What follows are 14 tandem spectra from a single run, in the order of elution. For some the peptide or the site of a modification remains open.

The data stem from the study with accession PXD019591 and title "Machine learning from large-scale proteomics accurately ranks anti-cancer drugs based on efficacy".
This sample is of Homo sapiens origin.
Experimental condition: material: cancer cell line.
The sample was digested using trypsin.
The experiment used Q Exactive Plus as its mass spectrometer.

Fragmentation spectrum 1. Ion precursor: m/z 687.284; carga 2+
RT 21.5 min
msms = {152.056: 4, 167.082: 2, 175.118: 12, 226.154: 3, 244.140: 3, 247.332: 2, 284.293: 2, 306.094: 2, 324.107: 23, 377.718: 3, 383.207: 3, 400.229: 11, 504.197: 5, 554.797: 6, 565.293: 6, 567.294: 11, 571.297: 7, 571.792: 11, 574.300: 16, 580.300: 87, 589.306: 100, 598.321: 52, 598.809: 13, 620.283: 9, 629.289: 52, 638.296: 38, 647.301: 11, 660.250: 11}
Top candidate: RS[+79.9663]PTSS[+79.9663]PTPQR, 0.55 or RS[+79.9663]PT[+79.9663]SSPTPQR, 0.10 or RSPTS[+79.9663]S[+79.9663]PTPQR, 0.10 or RSPT[+79.9663]SS[+79.9663]PTPQR, 0.05
Fragment ions for the leading candidate: {"y1+": 175.118, "b2-H2O+": 306.094, "b2+": 324.107, "y3-NH3+": 383.207, "y3+": 400.229, "b4-H2O+": 504.197, "y5+": 598.321, "precursor-H3PO4++": 638.296}

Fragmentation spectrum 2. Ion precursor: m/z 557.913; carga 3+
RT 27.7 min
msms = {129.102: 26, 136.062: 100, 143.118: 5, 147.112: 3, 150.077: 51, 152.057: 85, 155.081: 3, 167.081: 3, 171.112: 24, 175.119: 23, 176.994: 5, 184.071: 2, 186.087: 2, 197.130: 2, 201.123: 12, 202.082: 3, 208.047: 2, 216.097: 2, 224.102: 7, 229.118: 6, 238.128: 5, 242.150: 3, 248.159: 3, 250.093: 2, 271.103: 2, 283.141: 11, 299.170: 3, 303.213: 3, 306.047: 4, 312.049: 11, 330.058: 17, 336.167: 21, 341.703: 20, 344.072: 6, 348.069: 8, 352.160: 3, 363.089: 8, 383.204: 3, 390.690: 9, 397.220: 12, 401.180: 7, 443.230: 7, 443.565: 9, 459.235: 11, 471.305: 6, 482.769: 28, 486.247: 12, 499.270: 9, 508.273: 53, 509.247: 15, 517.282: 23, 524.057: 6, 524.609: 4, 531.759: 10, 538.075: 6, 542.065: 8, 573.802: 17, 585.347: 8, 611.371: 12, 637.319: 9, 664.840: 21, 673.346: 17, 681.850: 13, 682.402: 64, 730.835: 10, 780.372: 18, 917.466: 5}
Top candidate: LGASNS[+79.9663]PGQPNS[+79.9663]VKR, 0.85 or LGAS[+79.9663]NSPGQPNS[+79.9663]VKR, 0.15
Chemical formula: C62H108N22O28P2
Calculated mass: 1670.7179 Da
Taxon: Homo sapiens
Stretches of unproven order: L1-G2, S4-N5, P7-Q9, P10-V13
Fragment ions for the leading candidate: {"a2+": 143.118, "b2+": 171.112, "y1+": 175.119, "internal-GAS": 216.097, "b3+": 242.150, "internal-PGQ": 283.141, "y2+": 303.213, "y6-H3PO4++": 341.703, "y6++": 390.690, "b5+": 443.230, "y4-H3PO4+": 471.305, "y9-H3PO4++": 482.769, "y9++": 531.759, "y5-H3PO4+": 585.347, "y6-H3PO4+": 682.402, "y14-H3PO4++": 730.835, "y6+": 780.372}

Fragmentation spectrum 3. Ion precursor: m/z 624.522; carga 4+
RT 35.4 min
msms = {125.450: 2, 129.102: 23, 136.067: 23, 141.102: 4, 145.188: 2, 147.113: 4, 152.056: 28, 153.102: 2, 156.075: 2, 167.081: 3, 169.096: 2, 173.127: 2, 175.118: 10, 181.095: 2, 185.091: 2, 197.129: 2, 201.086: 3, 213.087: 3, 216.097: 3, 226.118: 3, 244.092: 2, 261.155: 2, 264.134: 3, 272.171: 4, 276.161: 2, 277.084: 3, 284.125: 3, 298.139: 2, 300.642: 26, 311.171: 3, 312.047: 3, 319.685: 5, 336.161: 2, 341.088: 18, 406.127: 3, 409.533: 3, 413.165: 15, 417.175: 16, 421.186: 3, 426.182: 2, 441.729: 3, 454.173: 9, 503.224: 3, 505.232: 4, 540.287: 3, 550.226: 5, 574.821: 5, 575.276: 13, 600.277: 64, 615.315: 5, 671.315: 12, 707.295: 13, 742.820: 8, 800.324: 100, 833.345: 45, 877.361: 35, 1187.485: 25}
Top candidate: YC[+57.0215]RPESQEHPEADPGAAPY[+79.9663]LK, 0.90
Chemical formula: C105H156N29O38PS
Calculated mass: 2494.0624 Da
Taxon: Homo sapiens
Stretches of unproven order: Y1-H9, P10-E11, A12-D13, P14-G15, Y19-L20
Fragment ions: {"y1-H2O+": 129.102, "internal-AP-CO": 141.102, "y1+": 147.113, "internal-AP": 169.096, "internal-DP-CO": 185.091, "internal-EA": 201.086, "internal-DP": 213.087, "internal-SQ": 216.097, "internal-PGA": 226.118, "internal-ADP": 284.125, "internal-PEA": 298.139, "y4++": 300.642, "y5++": 336.161, "internal-PY[+79.9663]": 341.088, "internal-PEAD": 413.165, "internal-PY[+79.9663]L": 454.173, "y3+": 503.224, "y4+": 600.277, "y5+": 671.315, "b11++": 707.295, "b13++": 800.324, "b15++": 877.361, "b9+": 1187.485}

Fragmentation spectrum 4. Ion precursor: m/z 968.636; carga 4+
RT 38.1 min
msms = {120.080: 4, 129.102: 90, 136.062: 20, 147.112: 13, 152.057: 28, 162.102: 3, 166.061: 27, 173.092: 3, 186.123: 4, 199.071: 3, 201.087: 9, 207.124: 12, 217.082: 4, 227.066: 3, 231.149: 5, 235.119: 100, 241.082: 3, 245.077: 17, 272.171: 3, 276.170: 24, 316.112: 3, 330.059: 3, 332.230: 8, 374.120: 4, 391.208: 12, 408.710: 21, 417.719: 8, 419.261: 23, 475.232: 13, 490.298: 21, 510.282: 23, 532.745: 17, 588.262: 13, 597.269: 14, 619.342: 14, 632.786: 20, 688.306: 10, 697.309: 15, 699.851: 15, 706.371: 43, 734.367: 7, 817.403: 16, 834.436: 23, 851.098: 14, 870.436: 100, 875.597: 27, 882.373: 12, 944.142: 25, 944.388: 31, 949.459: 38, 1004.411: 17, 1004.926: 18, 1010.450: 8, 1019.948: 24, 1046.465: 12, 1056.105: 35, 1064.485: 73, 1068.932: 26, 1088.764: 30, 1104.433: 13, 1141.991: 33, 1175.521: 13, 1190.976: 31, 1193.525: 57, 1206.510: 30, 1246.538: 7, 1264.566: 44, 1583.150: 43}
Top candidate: FKPHPSNMMSKLS[+79.9663]S[+79.9663]EDEEEDEAEDDQSEASGKK, 0.30 or FKPHPS[+79.9663]NMMSKLSS[+79.9663]EDEEEDEAEDDQSEASGKK, 0.25 or FKPHPSNMMS[+79.9663]KLSS[+79.9663]EDEEEDEAEDDQSEASGKK, 0.25 or FKPHPS[+79.9663]NMMSKLS[+79.9663]SEDEEEDEAEDDQSEASGKK, 0.05
Taxon: Homo sapiens
Fragment ions for the leading candidate: {"Imm-F": 120.080, "y1-H2O+": 129.102, "y1+": 147.112, "internal-EA-CO": 173.092, "internal-GK": 186.123, "internal-SE-H2O": 199.071, "internal-EA": 201.087, "internal-PH-CO": 207.124, "internal-SE": 217.082, "internal-ED-H2O": 227.066, "internal-PH": 235.119, "internal-ED": 245.077, "b2+": 276.170, "internal-DEA": 316.112, "y3+": 332.230, "internal-EDE": 374.120, "y8-H2O++": 408.710, "y8++": 417.719, "y4+": 419.261, "y9++": 475.232, "y5+": 490.298, "b4+": 510.282, "y10++": 532.745, "y11-H2O++": 588.262, "y11++": 597.269, "y6+": 619.342, "y12++": 632.786, "y13-H2O++": 688.306, "y13++": 697.309, "b12++": 699.851, "y7+": 706.371, "b13-H3PO4++": 734.367, "y8-NH3+": 817.403, "y8+": 834.436, "precursor-H3PO4++++": 944.142, "precursor-H3PO4++++ isotope": 944.388, "y9+": 949.459, "b17-H3PO4++": 1004.411, "y10-H2O+": 1046.465, "y10+": 1064.485, "b18-H3PO4++": 1068.932, "y11-H2O+": 1175.521, "b20-H3PO4++": 1190.976, "y11+": 1193.525, "y12+": 1264.566}

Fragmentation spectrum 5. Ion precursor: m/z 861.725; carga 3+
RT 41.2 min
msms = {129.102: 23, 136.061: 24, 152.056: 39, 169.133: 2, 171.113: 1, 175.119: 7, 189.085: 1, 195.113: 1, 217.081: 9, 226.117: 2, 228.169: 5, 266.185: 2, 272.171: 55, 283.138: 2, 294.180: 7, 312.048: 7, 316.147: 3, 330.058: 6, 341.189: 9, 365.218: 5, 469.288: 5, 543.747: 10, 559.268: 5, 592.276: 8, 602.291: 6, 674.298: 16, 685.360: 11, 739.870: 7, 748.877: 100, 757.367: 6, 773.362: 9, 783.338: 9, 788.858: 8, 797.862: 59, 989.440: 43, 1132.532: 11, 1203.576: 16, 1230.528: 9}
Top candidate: TDVKDDLSDPPVASSC[+57.0215]ISEKS[+79.9663]PR, 0.99
Chemical formula: C103H172N29O44PS
Calculated mass: 2582.1571 Da
Taxon: Homo sapiens
Stretches of unproven order: T1-D2, K4-D5, L7-D9, V12-I17, S18-S21
Fragment ions: {"internal-VA": 171.113, "y1+": 175.119, "a2+": 189.085, "internal-PP": 195.113, "b2+": 217.081, "internal-VK": 228.169, "y2+": 272.171, "internal-PPV": 294.180, "b3+": 316.147, "y3-H3PO4+": 341.189, "internal-PPVA": 365.218, "y4-H3PO4+": 469.288, "b10++": 543.747, "b5+": 559.268, "b11++": 592.276, "y11-H3PO4++": 602.291, "b6+": 674.298, "y6-H3PO4+": 685.360, "y14-H3PO4++": 748.877, "y6+": 783.338, "y14-H2O++": 788.858, "y14++": 797.862, "b9+": 989.440, "y10-H3PO4+": 1132.532, "y11-H3PO4+": 1203.576}

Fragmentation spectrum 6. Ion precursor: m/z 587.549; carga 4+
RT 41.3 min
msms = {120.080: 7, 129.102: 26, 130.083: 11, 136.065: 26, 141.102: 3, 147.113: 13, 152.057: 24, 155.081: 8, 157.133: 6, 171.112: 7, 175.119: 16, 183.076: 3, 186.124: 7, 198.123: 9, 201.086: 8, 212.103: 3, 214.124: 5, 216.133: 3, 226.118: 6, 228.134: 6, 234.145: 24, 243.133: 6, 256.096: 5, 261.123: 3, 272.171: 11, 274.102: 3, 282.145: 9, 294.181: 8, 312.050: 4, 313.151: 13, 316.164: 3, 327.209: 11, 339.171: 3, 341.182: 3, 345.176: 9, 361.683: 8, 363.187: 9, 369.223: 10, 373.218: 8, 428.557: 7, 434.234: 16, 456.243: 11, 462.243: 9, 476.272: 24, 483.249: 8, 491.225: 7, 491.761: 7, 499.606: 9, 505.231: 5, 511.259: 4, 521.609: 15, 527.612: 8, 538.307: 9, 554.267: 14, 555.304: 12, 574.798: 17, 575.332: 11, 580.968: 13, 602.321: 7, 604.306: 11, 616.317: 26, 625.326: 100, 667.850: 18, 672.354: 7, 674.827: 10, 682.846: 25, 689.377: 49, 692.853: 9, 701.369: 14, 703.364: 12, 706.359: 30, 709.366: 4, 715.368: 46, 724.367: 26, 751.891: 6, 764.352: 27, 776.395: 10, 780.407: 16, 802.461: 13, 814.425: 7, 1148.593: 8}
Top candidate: GRLPNNSSRPS[+79.9663]TPTINVLESK, 0.55 or GRLPNNSSRPST[+79.9663]PTINVLESK, 0.25 or GRLPNNSS[+79.9663]RPSTPTINVLESK, 0.10 or GRLPNNS[+79.9663]SRPSTPTINVLESK, 0.10
Taxon: Homo sapiens
Fragment ions for the leading candidate: {"y1-H2O+": 129.102, "y1+": 147.113, "y2-H2O+": 216.133, "y2+": 234.145, "b3+": 327.209, "y3-H2O+": 345.176, "b7-NH3++": 361.683, "y3+": 363.187, "internal-NVLE": 456.243, "y4+": 476.272, "b9-NH3++": 483.249, "b9++": 491.761, "b5+": 538.307, "b11-H3PO4++": 574.798, "y5+": 575.332, "b12-H3PO4++": 625.326, "y6-NH3+": 672.354, "y12-NH3++": 674.827, "y6+": 689.377, "b14-H3PO4++": 724.367, "b14-H2O++": 764.352, "y7+": 802.461, "b11-H3PO4+": 1148.593}

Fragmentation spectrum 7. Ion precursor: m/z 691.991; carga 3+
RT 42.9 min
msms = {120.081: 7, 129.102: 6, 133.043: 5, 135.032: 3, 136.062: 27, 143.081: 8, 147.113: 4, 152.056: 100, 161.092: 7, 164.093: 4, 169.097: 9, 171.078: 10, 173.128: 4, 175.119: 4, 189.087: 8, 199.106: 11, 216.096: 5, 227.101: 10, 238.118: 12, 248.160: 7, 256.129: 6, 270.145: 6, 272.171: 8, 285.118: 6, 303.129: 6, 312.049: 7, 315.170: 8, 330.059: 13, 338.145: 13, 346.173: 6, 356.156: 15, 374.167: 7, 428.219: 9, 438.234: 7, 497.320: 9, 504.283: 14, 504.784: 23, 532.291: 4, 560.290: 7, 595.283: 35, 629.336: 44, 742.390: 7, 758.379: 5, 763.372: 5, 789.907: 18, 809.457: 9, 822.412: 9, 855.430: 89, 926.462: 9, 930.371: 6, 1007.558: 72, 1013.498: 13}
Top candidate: AQSS[+79.9663]PAAPASLSAPEPASQAR, 0.75 or AQS[+79.9663]SPAAPASLSAPEPASQAR, 0.20
Taxon: Homo sapiens
Fragment ions for the leading candidate: {"y1+": 175.119, "internal-PAS-H2O": 238.118, "internal-PAS": 256.129, "y6++": 315.170, "b4-H3PO4+": 356.156, "y8++": 428.219, "b7-H3PO4+": 595.283, "y6+": 629.336, "y7+": 758.379, "b9-H3PO4+": 763.372, "y8+": 855.430, "y9+": 926.462, "b10-H2O+": 930.371, "y10+": 1013.498}

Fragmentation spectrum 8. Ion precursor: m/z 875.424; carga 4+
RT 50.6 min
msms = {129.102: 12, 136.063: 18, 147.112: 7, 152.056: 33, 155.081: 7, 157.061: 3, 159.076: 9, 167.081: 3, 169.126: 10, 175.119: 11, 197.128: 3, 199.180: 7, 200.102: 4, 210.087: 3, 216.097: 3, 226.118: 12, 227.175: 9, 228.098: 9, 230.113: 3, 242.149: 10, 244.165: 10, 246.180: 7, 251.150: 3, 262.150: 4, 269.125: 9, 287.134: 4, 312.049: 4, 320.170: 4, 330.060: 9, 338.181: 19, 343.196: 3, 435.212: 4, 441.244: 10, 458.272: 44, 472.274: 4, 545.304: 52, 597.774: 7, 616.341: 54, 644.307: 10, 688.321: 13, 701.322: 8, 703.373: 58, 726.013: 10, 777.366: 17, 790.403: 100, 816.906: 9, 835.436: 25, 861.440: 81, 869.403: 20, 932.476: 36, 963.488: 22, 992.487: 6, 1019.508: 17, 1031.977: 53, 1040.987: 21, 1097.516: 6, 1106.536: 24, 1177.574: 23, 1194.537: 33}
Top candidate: INKTS[+79.9663]PVTASDPAGPSYAAATLQASSAASSASPVSR, 0.70 or INKT[+79.9663]SPVTASDPAGPSYAAATLQASSAASSASPVSR, 0.15
Taxon: Homo sapiens
Fragment ions for the leading candidate: {"internal-GP": 155.081, "internal-AS": 159.076, "y1+": 175.119, "internal-PV": 197.128, "internal-QA": 200.102, "internal-PAG": 226.118, "internal-SAA": 230.113, "internal-LQ": 242.149, "y2+": 262.150, "internal-QAS-H2O": 269.125, "internal-QAS": 287.134, "internal-TLQ": 343.196, "y4-NH3+": 441.244, "y4+": 458.272, "y5+": 545.304, "b11++": 597.774, "y6+": 616.341, "y14-H2O++": 644.307, "b14-H2O++": 701.322, "y7+": 703.373, "y8+": 790.403, "y9+": 861.440, "y10+": 932.476, "b9+": 992.487, "y11+": 1019.508, "b21-H2O++": 1031.977, "b21++": 1040.987, "b22++": 1097.516, "y12+": 1106.536, "y13+": 1177.574, "b11+": 1194.537}

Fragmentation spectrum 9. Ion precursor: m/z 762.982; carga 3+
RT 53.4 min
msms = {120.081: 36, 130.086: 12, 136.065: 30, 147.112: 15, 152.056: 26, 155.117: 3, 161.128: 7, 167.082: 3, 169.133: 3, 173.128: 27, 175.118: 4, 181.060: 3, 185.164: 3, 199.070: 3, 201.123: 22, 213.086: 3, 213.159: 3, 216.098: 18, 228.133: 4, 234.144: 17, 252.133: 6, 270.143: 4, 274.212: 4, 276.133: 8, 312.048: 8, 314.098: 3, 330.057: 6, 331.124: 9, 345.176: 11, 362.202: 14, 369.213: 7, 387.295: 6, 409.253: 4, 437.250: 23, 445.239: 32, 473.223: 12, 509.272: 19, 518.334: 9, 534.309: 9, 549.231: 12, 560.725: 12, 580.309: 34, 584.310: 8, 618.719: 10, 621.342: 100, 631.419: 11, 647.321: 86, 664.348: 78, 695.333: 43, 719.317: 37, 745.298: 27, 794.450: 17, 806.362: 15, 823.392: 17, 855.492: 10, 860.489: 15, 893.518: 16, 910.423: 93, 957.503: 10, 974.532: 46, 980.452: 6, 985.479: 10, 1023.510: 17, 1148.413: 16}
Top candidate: LSS[+79.9663]VSSHDS[+79.9663]GFISQDAFQSK, 0.40 or LSSVS[+79.9663]SHDS[+79.9663]GFISQDAFQSK, 0.15 or LSS[+79.9663]VS[+79.9663]SHDSGFISQDAFQSK, 0.15 or LSS[+79.9663]VSS[+79.9663]HDSGFISQDAFQSK, 0.15
Taxon: Homo sapiens
Fragment ions for the leading candidate: {"Imm-F": 120.081, "y1-NH3+": 130.086, "y1+": 147.112, "a2+": 173.128, "b2+": 201.123, "y2+": 234.144, "b3-H3PO4+": 270.143, "internal-SQD": 331.124, "y3-NH3+": 345.176, "y3+": 362.202, "b4-H3PO4+": 369.213, "y4+": 509.272, "y5+": 580.309, "y6+": 695.333, "y7-NH3+": 806.362, "y7+": 823.392, "y8+": 910.423, "y9+": 1023.510}

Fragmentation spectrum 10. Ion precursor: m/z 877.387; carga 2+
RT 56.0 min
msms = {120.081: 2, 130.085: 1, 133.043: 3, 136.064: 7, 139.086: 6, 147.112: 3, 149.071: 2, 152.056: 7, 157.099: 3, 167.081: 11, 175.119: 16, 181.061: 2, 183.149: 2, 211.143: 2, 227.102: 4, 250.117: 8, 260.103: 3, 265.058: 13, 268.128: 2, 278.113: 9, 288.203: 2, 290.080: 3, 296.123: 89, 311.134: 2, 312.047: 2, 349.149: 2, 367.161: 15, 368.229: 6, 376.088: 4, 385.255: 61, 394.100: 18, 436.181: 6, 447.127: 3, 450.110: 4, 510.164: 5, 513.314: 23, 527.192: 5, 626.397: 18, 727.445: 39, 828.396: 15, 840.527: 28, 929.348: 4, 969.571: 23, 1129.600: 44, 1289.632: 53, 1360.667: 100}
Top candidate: S[+79.9663]PEAC[+57.0215]C[+57.0215]ELTLQPLR, 0.99
Chemical formula: C69H117N20O27PS2
Calculated mass: 1752.7576 Da
Taxon: Homo sapiens
Stretches of unproven order: S1-P2
Fragment ions: {"Imm-C(cam)": 133.043, "b2-H3PO4+": 167.081, "y1+": 175.119, "internal-PL-CO": 183.149, "internal-PL": 211.143, "internal-PE": 227.102, "b2+": 265.058, "y2+": 288.203, "internal-C[+57.0215]E": 290.080, "b3-H3PO4+": 296.123, "b4-H3PO4+": 367.161, "y3-NH3+": 368.229, "b3-H2O+": 376.088, "y3+": 385.255, "b3+": 394.100, "b4-H2O+": 447.127, "internal-C[+57.0215]C[+57.0215]E": 450.110, "y4+": 513.314, "b5-H3PO4+": 527.192, "y5+": 626.397, "y6+": 727.445, "precursor-H3PO4++": 828.396, "y7+": 840.527, "b8-H3PO4+": 929.348, "y8+": 969.571, "y9+": 1129.600, "y10+": 1289.632, "y11+": 1360.667}

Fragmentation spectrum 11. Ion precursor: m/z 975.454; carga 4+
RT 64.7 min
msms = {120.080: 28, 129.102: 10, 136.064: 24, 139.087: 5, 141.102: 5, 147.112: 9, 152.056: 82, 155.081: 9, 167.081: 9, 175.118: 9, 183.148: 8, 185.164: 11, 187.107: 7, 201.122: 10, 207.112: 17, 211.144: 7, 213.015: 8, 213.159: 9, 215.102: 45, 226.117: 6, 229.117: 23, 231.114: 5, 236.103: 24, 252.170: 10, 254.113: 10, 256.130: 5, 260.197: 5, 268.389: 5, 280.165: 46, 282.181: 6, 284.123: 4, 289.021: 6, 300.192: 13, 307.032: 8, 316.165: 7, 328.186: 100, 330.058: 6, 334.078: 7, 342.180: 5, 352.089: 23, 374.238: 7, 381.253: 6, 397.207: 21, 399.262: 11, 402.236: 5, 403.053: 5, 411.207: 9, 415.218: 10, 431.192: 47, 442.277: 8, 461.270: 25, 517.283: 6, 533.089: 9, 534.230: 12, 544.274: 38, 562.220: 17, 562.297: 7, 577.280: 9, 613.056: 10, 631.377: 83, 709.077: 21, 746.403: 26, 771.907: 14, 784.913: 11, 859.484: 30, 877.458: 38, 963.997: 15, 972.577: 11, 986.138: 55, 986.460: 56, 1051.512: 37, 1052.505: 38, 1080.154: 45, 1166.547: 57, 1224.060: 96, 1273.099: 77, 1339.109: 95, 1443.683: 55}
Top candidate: VDLVSFPSS[+79.9663]PIMVDNDSSGTSDKDHSEILDGISNIK, 0.55 or VDLVSFPS[+79.9663]SPIMVDNDSSGTSDKDHSEILDGISNIK, 0.15 or VDLVS[+79.9663]FPSSPIMVDNDSSGTSDKDHSEILDGISNIK, 0.15
Taxon: Homo sapiens
Fragment ions for the leading candidate: {"Imm-F": 120.080, "y1-H2O+": 129.102, "y1+": 147.112, "a2+": 187.107, "b2+": 215.102, "y2+": 260.197, "a3+": 300.192, "b3+": 328.186, "internal-PSS[+79.9663]-H2O": 334.078, "internal-PSS[+79.9663]": 352.089, "y3+": 374.238, "internal-DLVS": 415.218, "y4+": 461.270, "y6+": 631.377, "y7+": 746.403, "y14++": 784.913, "y8+": 859.484, "y9+": 972.577, "y30+++": 1080.154, "y22++": 1166.547, "y23++": 1224.060, "y25++": 1339.109}

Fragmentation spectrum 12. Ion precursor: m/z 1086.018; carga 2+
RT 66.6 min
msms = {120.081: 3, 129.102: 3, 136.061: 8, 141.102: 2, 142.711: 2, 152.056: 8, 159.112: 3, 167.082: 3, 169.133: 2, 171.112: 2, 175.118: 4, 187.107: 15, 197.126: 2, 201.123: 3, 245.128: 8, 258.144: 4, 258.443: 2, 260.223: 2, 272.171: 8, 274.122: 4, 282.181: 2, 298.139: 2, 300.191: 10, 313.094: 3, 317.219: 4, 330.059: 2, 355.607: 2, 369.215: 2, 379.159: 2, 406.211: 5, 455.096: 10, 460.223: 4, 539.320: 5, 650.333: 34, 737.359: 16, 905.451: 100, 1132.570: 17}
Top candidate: SVLC[+57.0215]ST[+79.9663]PTINIPASPFMQK, 0.70 or SVLC[+57.0215]S[+79.9663]TPTINIPASPFMQK, 0.15
Taxon: Homo sapiens
Fragment ions for the leading candidate: {"Imm-F": 120.081, "y1-H2O+": 129.102, "a2+": 159.112, "b2+": 187.107, "internal-PF": 245.128, "y2-NH3+": 258.144, "internal-LC[+57.0215]": 274.122, "b3-H2O+": 282.181, "b3+": 300.191, "y3+": 406.211, "b4+": 460.223, "internal-PTINI": 539.320, "y5+": 650.333, "y6+": 737.359, "y8+": 905.451, "y10+": 1132.570}

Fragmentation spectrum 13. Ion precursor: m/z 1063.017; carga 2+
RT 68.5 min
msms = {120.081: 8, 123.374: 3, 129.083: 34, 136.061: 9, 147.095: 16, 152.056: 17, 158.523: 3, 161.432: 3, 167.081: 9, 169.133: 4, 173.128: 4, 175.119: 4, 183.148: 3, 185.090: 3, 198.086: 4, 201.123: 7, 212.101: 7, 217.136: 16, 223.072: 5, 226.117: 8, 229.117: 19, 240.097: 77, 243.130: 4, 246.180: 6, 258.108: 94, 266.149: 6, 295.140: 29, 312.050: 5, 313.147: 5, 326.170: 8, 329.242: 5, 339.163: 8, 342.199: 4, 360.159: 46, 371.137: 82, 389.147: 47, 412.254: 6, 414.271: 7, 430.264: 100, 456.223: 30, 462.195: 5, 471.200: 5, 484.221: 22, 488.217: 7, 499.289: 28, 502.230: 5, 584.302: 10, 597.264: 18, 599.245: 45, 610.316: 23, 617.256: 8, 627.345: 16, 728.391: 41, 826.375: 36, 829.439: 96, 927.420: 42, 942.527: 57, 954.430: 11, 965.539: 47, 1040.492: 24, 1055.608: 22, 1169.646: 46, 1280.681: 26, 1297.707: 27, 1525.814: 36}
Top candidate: EQMIDLQNLLTTQS[+79.9663]PSVK, 0.99
Chemical formula: C87H150N23O34PS
Calculated mass: 2124.0174 Da
Taxon: Homo sapiens
Stretches of unproven order: E1-Q2, L6-L9, T12-Q13, P15-S16, V17-K18
Fragment ions: {"internal-PS-H2O": 167.081, "internal-PS": 185.090, "internal-ID-CO": 201.123, "internal-ID": 229.117, "b2-H2O+": 240.097, "y2+": 246.180, "b2+": 258.108, "internal-IDL": 342.199, "internal-MID": 360.159, "b3-H2O+": 371.137, "b3+": 389.147, "y4-H2O+": 412.254, "y4+": 430.264, "b4-H2O+": 484.221, "internal-QMID": 488.217, "y5-H3PO4+": 499.289, "b4+": 502.230, "y5+": 597.264, "b5-H2O+": 599.245, "b5+": 617.256, "y6-H3PO4+": 627.345, "y7-H3PO4+": 728.391, "y7+": 826.375, "y8-H3PO4+": 829.439, "y8+": 927.420, "y9-H3PO4+": 942.527, "b8-H2O+": 954.430, "y9+": 1040.492, "y10-H3PO4+": 1055.608, "y11-H3PO4+": 1169.646, "y12-H3PO4+": 1297.707, "y14-H3PO4+": 1525.814}

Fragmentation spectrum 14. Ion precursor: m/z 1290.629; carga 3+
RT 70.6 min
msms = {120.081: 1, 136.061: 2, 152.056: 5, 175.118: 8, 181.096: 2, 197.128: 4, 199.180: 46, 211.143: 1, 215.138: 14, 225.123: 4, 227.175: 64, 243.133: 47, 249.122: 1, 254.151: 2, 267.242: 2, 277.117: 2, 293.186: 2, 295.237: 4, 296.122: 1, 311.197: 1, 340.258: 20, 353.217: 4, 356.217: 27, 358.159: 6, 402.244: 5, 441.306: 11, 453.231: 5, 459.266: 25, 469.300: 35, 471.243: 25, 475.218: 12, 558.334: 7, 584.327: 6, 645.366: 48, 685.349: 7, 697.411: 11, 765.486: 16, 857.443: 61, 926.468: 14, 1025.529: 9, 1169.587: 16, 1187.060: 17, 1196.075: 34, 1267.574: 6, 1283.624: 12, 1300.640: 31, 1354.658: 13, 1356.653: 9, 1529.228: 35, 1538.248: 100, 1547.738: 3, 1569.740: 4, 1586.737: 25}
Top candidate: LILELDPTFEPIPTHMNALGSQANGSVS[+79.9663]PDSVGGGLR, 0.90
Chemical formula: C165H266N45O58PS
Calculated mass: 3868.8707 Da
Taxon: Homo sapiens
Stretches of unproven order: L5-D6, P7-N24, G25-S28, P29-D30, G34-L36
Fragment ions: {"Imm-F": 120.081, "y1+": 175.118, "a2+": 199.180, "internal-PI": 211.143, "internal-LE-CO": 215.138, "internal-LE-H2O": 225.123, "b2+": 227.175, "internal-LE": 243.133, "internal-TF": 249.122, "internal-FE": 277.117, "b3+": 340.258, "internal-ILE": 356.217, "internal-ELD": 358.159, "y4+": 402.244, "a4+": 441.306, "y5+": 459.266, "b4+": 469.300, "internal-LELD": 471.243, "internal-PTFE": 475.218, "y6+": 558.334, "y7+": 645.366, "internal-PTFEPI": 685.349, "b6+": 697.411, "y9+": 857.443, "y10-H3PO4+": 926.468, "y11-H3PO4+": 1025.529, "y13-H3PO4+": 1169.587, "y25-H3PO4++": 1196.075, "y13+": 1267.574, "y14-H3PO4+": 1283.624, "y15-H3PO4+": 1354.658, "y31-H3PO4++": 1538.248}